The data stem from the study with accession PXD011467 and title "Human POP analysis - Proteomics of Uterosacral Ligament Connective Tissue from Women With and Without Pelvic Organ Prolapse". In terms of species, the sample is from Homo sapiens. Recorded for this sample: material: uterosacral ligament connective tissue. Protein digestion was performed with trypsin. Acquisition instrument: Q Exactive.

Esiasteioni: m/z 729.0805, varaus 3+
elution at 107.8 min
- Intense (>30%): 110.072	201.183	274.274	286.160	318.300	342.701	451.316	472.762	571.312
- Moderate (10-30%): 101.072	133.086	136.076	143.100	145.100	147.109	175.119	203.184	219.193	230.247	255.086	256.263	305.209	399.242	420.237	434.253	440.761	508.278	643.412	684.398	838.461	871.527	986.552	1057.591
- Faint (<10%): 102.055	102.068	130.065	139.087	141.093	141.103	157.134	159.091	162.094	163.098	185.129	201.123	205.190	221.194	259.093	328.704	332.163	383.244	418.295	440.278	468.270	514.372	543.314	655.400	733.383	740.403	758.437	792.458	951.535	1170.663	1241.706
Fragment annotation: 175.119 y1; 514.372 y4; 643.412 y5; 758.437 y6; 871.527 y7; 986.552 y8; 1057.591 y9; 1170.663 y10; 1241.706 y11; 434.253 b1; 571.312 b2; 286.160 b2++; 684.398 b3; 342.701 b3++; 399.242 b4++; 472.762 b5++; 508.278 b6++; 543.314 a2; 157.134 internal-AL-CO; 185.129 internal-AL; 332.163 internal-LM[Oxidation]A; 102.055 Imm-E; 110.072 Imm-H; 305.209 intact tag
Peptide: [iTRAQ8plex]-EHLLM[Oxidation]ALADLDELLIR
Reliability: 99%
PTMs: an iTRAQ 8-plex tag on the N-terminus and oxidation on M5 | Intensity explained: 46% | Bonds covered: 13 of 15 | Protein match: Basement membrane-specific heparan sulfate proteoglycan core protein (HSPG2, P98160) | Protein positions: 1479-1494 | Taxon: Homo sapiens | Measured neutral mass: 2184.220 Da | Stretches of unproven order: none